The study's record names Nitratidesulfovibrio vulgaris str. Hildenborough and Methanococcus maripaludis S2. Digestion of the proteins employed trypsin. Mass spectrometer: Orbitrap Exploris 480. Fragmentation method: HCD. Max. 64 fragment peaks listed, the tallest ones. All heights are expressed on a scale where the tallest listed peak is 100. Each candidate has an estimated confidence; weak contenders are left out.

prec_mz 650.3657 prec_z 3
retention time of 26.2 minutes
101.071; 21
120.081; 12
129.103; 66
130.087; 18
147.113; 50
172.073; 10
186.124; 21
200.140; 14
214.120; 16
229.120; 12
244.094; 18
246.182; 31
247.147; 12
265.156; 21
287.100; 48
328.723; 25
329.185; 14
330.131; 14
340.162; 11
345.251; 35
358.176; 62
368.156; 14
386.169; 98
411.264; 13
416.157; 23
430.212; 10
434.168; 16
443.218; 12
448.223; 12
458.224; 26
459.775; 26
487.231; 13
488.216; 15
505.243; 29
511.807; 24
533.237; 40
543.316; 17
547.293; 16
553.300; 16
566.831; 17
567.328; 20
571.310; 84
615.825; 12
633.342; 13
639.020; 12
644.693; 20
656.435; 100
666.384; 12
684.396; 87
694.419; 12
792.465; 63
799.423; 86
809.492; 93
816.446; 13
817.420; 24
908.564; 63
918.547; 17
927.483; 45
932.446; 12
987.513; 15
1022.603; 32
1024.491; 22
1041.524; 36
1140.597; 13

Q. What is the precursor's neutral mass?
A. 1948.075 Da. Working: subtract the proton mass 1.00728 from the m/z, then multiply by 3.

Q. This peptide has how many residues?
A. Its length is 17 residues.

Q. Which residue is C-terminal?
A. That is lysine (K).

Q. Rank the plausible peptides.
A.
  KAEELLDQNVH(ox)PTIVVK [fairly high]

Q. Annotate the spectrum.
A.
147.113 y1
246.182 y2
345.251 y3
656.435 y6
328.723 y6++
809.492 y7
908.564 y8
1022.603 y9
511.807 y9++
633.342 y11++
200.140 b2
329.185 b3
458.224 b4
571.310 b5
684.396 b6
799.423 b7
927.483 b8
1041.524 b9
1140.597 b10
129.103 y1-H2O
130.087 y1-NH3
792.465 y7-NH3
566.831 y10-H2O++
567.328 y10-NH3++
553.300 b5-H2O
666.384 b6-H2O
1024.491 b9-NH3
543.316 a5
644.693 parent-NH3+++
186.124 internal-NV-CO
214.120 internal-NV
229.120 internal-LD
244.094 internal-DQ
330.131 internal-AEE
411.264 internal-PTIV
443.218 internal-AEEL
101.071 imm. Q

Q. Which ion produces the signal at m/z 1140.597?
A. The peak at m/z 1140.597 is b10: the first 10 residues (KAEELLDQNV), charge 1+.

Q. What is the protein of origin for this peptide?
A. Thermosome subunit (H0S71_04300, A0A7J9S155, Methanococcus maripaludis), residues 106 to 122 (shared; other genes: 3).